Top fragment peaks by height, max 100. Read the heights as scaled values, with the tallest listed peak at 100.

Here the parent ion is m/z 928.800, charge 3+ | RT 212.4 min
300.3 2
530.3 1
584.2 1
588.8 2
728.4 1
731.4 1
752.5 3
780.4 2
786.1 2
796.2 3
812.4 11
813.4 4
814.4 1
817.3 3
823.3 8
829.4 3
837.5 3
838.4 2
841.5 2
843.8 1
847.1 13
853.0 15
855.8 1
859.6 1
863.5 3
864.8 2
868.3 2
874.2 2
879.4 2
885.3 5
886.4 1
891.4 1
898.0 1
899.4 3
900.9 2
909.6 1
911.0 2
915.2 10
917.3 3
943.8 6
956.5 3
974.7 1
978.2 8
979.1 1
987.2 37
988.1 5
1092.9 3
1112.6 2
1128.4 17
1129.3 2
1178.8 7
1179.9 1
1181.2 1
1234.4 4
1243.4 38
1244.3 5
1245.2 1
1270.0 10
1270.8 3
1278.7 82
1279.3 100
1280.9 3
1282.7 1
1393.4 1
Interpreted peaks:
y3: 300.3
y8: 812.4
y9: 899.4
y10: 956.5
b13(2+): 864.8
b14(2+): 915.2
b15(2+): 943.8
b16(2+): 987.2
b19(2+): 1128.4
b20(2+): 1178.8
b21(2+): 1243.4
b22(2+): 1278.7
b16-H2O(2+): 978.2
b22-H2O(2+) or b22-NH3(2+): 1270.0
y8 M+1: 813.4
What it could be: {"(tmt)-GSEEPPVFLEIHYTGSPNATEAPL": "fairly high"}
Mods: a TMT 6/10/11-plex tag on the N-terminus
Elemental formula: C123[13C]4H191N28[15N]O41
Monoisotopic mass: 2783.3857 Da
Matched intensity: 51%
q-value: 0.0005
Source protein: Cytosol aminopeptidase (Lap3, Q68FS4)
Position in protein: 254-277
Observed mass: 2783.378 Da
Specificity: one end was not made by the enzyme
Stretches of unproven order: G1-Y13, P17-A19, P23-L24

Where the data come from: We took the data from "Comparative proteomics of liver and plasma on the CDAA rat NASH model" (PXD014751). Taxon: Rattus norvegicus. Sample conditions: strain: Han Wistar (RjHan:WI); time: 12 weeks on diet; diet: CDAA and CSAA animals mixed in one TMT plex. Digest: trypsin. Peptides were fragmented with CID and the spectra were recorded on Orbitrap Fusion Lumos. MS2 resolution: low (0.5 m/z tolerance).